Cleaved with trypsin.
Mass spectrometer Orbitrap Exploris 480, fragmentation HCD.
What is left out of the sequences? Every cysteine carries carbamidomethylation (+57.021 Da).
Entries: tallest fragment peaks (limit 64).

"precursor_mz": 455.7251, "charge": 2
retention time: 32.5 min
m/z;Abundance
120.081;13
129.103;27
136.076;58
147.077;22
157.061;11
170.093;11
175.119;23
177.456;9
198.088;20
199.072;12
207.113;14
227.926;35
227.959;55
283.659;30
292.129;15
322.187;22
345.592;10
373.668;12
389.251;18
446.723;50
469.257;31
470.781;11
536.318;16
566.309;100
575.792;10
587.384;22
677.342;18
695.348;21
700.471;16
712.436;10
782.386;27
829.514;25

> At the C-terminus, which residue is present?
Arginine (R)

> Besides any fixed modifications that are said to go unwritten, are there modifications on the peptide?
No, nothing to report.

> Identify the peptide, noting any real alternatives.
QSEPFFR
How sure: 0.99
Also possible: none close

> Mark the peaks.
120.081  imm(F)
175.119  y1
198.088  b2-H2O
199.072  b2-NH3
283.659  y4++
322.187  y2
446.723  parent-H2O++
469.257  y3
566.309  y4
677.342  y5-H2O
695.348  y5
782.386  y6

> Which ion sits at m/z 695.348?
Peak m/z 695.348 -> y5: the last 5 residues (EPFFR), charge 1+.

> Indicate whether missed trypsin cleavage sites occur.
Count: 0.

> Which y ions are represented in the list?
y1, y2, y3, y4, y5 and y6.

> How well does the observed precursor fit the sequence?
Error +1.3 ppm vs. calculated m/z 455.7245.